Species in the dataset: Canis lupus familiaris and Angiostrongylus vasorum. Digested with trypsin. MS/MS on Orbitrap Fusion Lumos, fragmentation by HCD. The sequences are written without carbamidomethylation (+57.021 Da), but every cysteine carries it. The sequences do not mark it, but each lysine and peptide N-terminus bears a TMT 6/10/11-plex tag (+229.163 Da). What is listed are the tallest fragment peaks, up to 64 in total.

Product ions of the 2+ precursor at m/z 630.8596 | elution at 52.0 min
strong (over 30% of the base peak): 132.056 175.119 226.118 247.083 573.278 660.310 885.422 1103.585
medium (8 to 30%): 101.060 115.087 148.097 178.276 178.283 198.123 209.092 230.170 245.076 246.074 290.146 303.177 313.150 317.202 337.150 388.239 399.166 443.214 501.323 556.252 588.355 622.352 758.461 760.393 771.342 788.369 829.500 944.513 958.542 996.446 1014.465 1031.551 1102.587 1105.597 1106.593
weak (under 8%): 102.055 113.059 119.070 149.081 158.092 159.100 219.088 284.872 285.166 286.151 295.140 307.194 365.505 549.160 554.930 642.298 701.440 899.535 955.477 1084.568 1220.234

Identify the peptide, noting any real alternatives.
SALSLGAEQR
Confidence in the match: 0.99

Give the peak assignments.
102.055 Imm-E, 158.092 y_1-NH3, 175.119 y_1, 230.170 whole tag, 285.166 y_2-H2O, 286.151 y_2-NH3, 303.177 y_2, 317.202 b_1, 388.239 b_2, 501.323 b_3, 588.355 b_4, 622.352 parent-NH3^2, 701.440 b_5, 758.461 b_6, 760.393 y_7, 829.500 b_7, 944.513 y_9, 958.542 b_8

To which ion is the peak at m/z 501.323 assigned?
m/z 501.323 = b_3; the first 3 residues (SAL), charge 1+.